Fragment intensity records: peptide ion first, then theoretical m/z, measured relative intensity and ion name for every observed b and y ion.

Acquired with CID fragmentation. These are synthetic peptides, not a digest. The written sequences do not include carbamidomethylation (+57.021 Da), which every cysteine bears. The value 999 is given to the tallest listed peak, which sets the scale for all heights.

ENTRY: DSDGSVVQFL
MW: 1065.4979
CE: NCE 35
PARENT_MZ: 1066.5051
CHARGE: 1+
#M/Z,height,label
375.115,30,b(4)
407.229,50,y(3)
462.147,10,b(5)
506.297,100,y(4)
561.215,110,b(6)
605.366,20,y(5)
660.284,350,b(7)
692.398,20,y(6)
749.419,30,y(7)
788.342,400,b(8)
864.446,40,y(8)
935.411,999,b(9)
951.478,10,y(9)
//

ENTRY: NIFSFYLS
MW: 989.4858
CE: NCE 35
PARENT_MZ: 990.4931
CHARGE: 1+
#M/Z,height,label
375.203,35,b(3)
382.197,12,y(3)
462.235,12,b(4)
529.266,24,y(4)
609.303,59,b(5)
616.298,59,y(5)
763.366,94,y(6)
772.366,576,b(6)
876.450,94,y(7)
885.451,999,b(7)
//

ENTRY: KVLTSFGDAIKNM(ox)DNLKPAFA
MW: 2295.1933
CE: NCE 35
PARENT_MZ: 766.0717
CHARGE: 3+
#M/Z,height,label
237.123,55,y(2)
338.705,500,b(6)(2+)
341.255,111,b(3)
405.213,444,y(4)
442.302,55,b(4)
529.334,55,b(5)
533.308,166,y(5)
568.774,55,y(10)(2+)
632.821,111,y(11)(2+)
646.392,111,y(6)
676.403,278,b(6)
689.363,111,y(12)(2+)
711.376,166,b(13)(2+)
724.882,444,y(13)(2+)
733.424,389,b(7)
810.906,166,y(15)(2+)
825.911,55,b(15)(2+)
848.451,278,b(8)
875.462,166,y(8)
882.453,278,b(16)(2+)
884.440,222,y(16)(2+)
919.488,222,b(9)
927.956,389,y(17)(2+)
946.501,943,b(17)(2+)
978.480,444,y(18)(2+)
995.027,55,b(18)(2+)
1022.498,111,y(9)
1030.546,166,b(19)(2+)
1032.572,333,b(10)
1035.022,999,y(19)(2+)
1084.556,721,y(20)(2+)
1136.541,166,y(10)
1160.667,111,b(11)
1264.635,55,y(11)
//